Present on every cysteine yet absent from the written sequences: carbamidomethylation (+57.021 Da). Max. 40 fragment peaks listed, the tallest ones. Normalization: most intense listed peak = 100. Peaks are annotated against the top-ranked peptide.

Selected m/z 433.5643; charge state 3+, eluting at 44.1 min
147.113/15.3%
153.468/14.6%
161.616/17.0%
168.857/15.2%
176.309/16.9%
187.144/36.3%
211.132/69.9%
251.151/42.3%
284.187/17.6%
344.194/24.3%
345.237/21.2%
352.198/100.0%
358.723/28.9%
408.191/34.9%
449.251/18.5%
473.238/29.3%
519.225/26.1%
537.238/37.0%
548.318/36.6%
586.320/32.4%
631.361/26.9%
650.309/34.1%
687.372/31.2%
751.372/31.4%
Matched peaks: 147.113 = y1, 408.191 = y4, 537.238 = y5, 650.309 = y6, 751.372 = y7, 251.151 = b2, 352.198 = b3, 449.251 = b4, 548.318 = b5, 344.194 = y4-CH4SO, 473.238 = y5-CH4SO, 519.225 = y5-H2O, 586.320 = y6-CH4SO, 687.372 = y7-CH4SO, 631.361 = b6-H2O
Matches:
1) HLTPVTLEM(ox)GGK, probability 0.99
Modifications: oxidation on M9
Elemental formula: C56H95N15O18S
Cleavages seen: 8 of 11
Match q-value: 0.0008
Protein: Aldehyde dehydrogenase (BV898_02537, A0A1W0X7B2)
Protein positions: 219-230
Organism: Hypsibius exemplaris
Measured neutral mass: 1297.671 Da

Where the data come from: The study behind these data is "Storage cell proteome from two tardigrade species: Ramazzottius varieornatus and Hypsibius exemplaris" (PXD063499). Species listed for the study: Ramazzottius varieornatus and Hypsibius exemplaris. The sample: material: storage cells; treatment: starved 48 h. Digest: trypsin. For these measurements the instrument was Orbitrap Exploris 480 and fragmentation was done by HCD.